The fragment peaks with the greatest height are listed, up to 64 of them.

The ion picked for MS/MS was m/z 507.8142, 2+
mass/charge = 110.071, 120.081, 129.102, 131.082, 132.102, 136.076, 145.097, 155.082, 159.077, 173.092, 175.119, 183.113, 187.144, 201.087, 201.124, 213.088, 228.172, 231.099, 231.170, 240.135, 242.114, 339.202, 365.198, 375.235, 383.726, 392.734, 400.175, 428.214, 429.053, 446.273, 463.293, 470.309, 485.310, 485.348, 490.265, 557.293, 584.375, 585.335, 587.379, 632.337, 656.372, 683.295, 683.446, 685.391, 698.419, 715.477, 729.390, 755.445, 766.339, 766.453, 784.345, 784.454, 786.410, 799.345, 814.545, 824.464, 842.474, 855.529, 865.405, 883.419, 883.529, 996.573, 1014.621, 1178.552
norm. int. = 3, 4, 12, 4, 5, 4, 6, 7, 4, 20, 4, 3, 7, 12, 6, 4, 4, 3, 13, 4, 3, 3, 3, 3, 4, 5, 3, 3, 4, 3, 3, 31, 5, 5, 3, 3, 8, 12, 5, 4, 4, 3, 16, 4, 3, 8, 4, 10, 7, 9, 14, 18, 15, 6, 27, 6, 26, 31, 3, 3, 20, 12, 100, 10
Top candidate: AEVKEKVVL
ID confidence: almost certain
Not ruled out: none
Calculated mass: 1013.6121 Da | Matched intensity: 48% | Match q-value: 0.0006 | Source protein: Periplakin (PPL, O60437) | Residues: 1493-1501 | Species: Homo sapiens | Neutral mass: 1013.614 Da | Order taken from the database: A1-E2
Interpreted peaks:
1014.621  parent
855.529  a8
814.545  y7
173.092  a2
883.529  b8
784.454  b7
231.170  y2
201.087  b2
766.453  b7-H2O
715.477  y6
392.734  b7 2+
132.102  y1
485.310  internal VKEK
587.379  y5
685.391  b6
383.726  b7-H2O 2+
557.293  b5
463.293  y8-H2O 2+

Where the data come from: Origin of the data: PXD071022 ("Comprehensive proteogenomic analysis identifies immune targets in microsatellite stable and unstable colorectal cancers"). The biological source of the sample is Homo sapiens. The sample: material: primary tumor tissue (colon); clinical group: colorectal adenocarcinoma; extract: HLA class I peptides (W6/32 immunoprecipitation). Digestion enzyme: none used. Data acquired on Orbitrap Ascend.